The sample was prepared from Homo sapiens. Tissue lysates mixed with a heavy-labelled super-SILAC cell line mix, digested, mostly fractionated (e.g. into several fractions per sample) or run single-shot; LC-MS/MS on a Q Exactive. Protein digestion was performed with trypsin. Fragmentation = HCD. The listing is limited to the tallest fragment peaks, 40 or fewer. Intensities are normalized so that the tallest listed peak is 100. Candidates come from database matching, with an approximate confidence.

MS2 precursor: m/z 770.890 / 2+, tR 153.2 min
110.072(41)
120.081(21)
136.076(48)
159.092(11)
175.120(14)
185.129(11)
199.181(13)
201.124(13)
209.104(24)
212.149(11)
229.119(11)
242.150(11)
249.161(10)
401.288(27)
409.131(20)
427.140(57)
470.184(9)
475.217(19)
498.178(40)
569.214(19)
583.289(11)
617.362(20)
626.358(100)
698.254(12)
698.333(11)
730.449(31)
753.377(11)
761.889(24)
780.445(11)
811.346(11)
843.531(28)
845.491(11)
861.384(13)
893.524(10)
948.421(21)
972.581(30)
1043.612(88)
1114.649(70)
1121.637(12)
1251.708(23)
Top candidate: C(cam)Q(deam)HAAEIITDLLR, probability 90%
Modified residues: carbamidomethylation on C1 and deamidation on Q2
Chemical formula: C65H109N19O22S
Explained intensity: 73%
Backbone bonds with an ion: 9 of 12
Source protein: Far upstream element-binding protein 1 (FUBP1, Q96AE4)
Protein's organism: Homo sapiens
Stretches of unproven order: C1-Q2, T9-D10
Interpreted peaks: 175.12 is y1, 401.29 is y3, 617.36 is y5, 730.45 is y6, 843.53 is y7, 972.58 is y8, 1043.61 is y9, 1114.65 is y10, 1251.71 is y11, 626.36 is y11^2+, 427.14 is b3, 498.18 is b4, 569.21 is b5, 698.25 is b6, 811.35 is b7, 409.13 is b3-18, 470.18 is a4, 761.89 is p-18^2+, 201.12 is internal-DL-28, 209.10 is internal-HA, 229.12 is internal-DL, 110.07 is imm H